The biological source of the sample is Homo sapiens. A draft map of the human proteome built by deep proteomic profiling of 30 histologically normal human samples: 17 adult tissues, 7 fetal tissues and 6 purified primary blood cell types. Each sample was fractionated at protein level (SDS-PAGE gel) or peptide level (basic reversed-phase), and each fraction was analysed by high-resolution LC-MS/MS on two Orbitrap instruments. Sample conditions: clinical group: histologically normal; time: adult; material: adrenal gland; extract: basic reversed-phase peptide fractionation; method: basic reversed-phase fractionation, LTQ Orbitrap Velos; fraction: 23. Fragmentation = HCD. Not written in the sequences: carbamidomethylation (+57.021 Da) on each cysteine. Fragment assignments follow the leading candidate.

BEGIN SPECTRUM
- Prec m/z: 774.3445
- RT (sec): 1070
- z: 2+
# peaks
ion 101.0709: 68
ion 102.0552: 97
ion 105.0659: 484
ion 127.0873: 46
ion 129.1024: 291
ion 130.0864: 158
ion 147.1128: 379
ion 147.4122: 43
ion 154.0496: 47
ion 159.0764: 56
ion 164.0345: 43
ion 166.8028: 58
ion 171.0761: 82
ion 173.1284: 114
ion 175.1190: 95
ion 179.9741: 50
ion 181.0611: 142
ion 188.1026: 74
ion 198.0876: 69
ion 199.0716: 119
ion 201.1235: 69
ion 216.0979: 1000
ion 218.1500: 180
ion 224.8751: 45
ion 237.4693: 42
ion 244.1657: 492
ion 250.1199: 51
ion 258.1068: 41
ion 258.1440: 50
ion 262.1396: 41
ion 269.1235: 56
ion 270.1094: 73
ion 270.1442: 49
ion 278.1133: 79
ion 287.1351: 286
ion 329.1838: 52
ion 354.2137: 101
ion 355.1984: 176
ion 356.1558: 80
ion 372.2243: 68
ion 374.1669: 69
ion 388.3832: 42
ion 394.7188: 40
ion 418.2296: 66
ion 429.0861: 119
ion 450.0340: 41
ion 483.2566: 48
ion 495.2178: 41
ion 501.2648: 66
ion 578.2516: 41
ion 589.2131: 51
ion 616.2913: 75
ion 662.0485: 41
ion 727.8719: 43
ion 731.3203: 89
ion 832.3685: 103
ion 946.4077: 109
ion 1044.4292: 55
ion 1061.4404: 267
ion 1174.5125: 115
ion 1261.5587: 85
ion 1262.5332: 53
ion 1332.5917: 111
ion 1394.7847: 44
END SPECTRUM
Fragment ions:
  101.0709 immonium Q
  102.0552 immonium E
  129.1024 y1-H2O
  130.0864 y1-NH3
  147.1128 y1
  159.0764 int(AS)
  173.1284 int(SL-CO)
  188.1026 a2
  198.0876 b2-H2O
  199.0716 b2-NH3
  201.1235 int(SL)
  216.0979 b2
  244.1657 y2
  258.1068 int(EQ)
  269.1235 b3-H2O
  270.1094 b3-NH3
  287.1351 b3
  354.2137 y3-H2O
  355.1984 y3-NH3
  356.1558 b4-H2O
  372.2243 y3
  374.1669 b4
  483.2566 y4-H2O
  501.2648 y4
  616.2913 y5
  731.3203 y6
  832.3685 y7
  946.4077 y8
  1061.4404 y9
  1174.5125 y10
  1261.5587 y11
  1332.5917 y12
Putative IDs:
- SQASLDNTDDEQPK (99%)
Modified residues: none
Error: -0.2 ppm
Matched intensity: 68%
Cleavages seen: 12 of 13
Measured neutral mass: 1546.674 Da
Stretches of unproven order: S1-Q2